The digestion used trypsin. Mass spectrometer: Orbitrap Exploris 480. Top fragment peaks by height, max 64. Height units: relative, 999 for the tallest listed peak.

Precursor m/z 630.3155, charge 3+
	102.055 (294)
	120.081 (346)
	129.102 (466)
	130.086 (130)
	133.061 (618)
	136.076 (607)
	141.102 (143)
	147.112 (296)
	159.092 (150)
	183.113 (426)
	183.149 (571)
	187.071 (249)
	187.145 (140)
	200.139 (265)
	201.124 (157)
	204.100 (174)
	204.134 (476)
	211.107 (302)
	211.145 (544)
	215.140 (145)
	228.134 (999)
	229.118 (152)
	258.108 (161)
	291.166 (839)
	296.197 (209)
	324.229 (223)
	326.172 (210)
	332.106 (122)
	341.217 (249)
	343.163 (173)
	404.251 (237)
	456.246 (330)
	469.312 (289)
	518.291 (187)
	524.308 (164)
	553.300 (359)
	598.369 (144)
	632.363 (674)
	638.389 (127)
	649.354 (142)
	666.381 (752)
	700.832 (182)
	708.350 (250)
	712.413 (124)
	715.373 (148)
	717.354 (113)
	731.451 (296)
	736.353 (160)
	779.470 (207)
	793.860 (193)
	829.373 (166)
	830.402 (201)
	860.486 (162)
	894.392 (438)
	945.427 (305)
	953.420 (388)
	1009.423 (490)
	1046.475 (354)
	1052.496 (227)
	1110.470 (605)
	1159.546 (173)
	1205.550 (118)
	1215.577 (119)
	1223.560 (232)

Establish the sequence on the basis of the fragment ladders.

For the precursor at m/z 630.3155 in charge state 3+, the neutral mass is 1887.925 Da.

y series from the C-terminal end, starting value H2O + H+ (19.018):
y1 147.112: +128.094 = K
y2 204.134: +57.022 = G
y3 291.166: +87.032 = S
y4 404.251: +113.085 = L/I
y5 518.291: +114.040 = N
y(n) 894.392: +376.101 = residues left unassigned
y(n) 1009.423: +115.031 = D
y(n) 1110.470: +101.047 = T
y(n) 1223.560: +113.090 = L/I
From the last y ion up to MH+: 665.37 = residues left unassigned

From a start of one proton (1.007), the b ions read from the N-terminal end:
b2 228.134: +227.127 = a gap consistent with A + R, or L/I + N, or Q + V
b3 341.217: +113.083 = L/I
b4 456.246: +115.029 = D
b5 553.300: +97.054 = P
b6 666.381: +113.081 = L/I
b7 779.470: +113.089 = L/I

Reading, N- to C-terminus: <gap 227.127>LDPLLTD<gap 376.101>NLSGK (unresolved stretches are given as masses). L is written for L/I.

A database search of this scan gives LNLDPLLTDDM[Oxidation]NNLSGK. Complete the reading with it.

The gap of 227.127 is LN, calculated 227.127.
The gap of 376.101 is DM[Oxidation]N, calculated 376.105.
The peptide's calculated mass is 1887.925 Da.

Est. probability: 99%
Marked peaks:
y1	147.11
y2	204.13
y3	291.17
y4	404.25
y5	518.29
y8	894.39
y9	1009.42
y10	1110.47
y11	1223.56
y13^2+	717.35
b2	228.13
b3	341.22
b4	456.25
b5	553.30
b6	666.38
b7	779.47
y1-H2O	129.10
y1-NH3	130.09
y7-CH4SO	715.37
y8-CH4SO	830.40
y9-CH4SO	945.43
y10-CH4SO	1046.48
y11-H2O	1205.55
y13-H2O^2+	708.35
b2-NH3	211.11
b6-NH3	649.35
a2	200.14
a6	638.39
LS-H2O internal	183.11
PL-CO internal	183.15
LT-CO internal	187.15
LS internal	201.12
PL internal	211.15
LT internal	215.14
LD internal	229.12
PLL internal	324.23
LDP internal	326.17
TDD internal	332.11
NLD internal	343.16